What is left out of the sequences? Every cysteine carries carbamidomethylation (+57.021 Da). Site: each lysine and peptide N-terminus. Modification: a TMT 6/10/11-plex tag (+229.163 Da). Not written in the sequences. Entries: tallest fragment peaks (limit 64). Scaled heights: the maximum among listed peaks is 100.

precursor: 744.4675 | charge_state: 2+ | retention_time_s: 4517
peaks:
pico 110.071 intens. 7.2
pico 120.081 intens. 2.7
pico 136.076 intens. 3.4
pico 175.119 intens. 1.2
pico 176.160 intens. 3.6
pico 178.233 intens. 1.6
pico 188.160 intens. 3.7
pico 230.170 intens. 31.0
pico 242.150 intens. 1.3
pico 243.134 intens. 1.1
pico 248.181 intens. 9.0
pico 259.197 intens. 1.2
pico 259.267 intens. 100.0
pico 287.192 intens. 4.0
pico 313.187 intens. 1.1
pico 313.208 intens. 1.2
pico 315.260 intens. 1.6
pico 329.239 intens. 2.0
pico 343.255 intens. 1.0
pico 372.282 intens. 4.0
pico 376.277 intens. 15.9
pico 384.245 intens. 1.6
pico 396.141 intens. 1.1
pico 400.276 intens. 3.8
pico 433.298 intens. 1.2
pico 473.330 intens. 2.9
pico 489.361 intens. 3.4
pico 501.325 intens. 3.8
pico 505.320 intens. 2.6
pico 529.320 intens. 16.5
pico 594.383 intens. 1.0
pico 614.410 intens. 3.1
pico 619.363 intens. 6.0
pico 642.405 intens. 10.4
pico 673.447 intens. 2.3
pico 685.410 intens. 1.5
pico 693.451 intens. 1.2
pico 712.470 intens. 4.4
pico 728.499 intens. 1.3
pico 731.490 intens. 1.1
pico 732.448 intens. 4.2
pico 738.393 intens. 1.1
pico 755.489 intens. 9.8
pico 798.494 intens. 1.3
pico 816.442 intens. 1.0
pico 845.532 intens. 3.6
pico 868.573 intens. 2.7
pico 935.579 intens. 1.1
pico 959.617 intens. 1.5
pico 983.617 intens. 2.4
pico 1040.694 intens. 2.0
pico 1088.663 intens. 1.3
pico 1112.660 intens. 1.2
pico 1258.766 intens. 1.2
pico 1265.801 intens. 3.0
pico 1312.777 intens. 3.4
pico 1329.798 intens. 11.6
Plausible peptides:
1. GLEILINEK as its M+1 isotope 0.90
Formula: C62[13C]8H121N13[15N]2O19
Backbone bonds with an ion: 8 of 8
Precursor neutral mass: 1486.920 Da (M+1 peak)
Matched peaks: 230.170 intact tag, 259.197 a1, 287.192 b1, 372.282 a2, 376.277 y1, 400.276 b2, 501.325 a3, 505.320 y2, 529.320 b3, 614.410 a4, 619.363 y3, 642.405 b4, 732.448 y4, 755.489 b5, 845.532 y5, 868.573 b6

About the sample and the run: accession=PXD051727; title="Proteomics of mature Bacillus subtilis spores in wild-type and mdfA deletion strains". The sample was sourced from Bacillus subtilis PY79. Peptides were generated by digestion with trypsin. The instrument used was Orbitrap Fusion.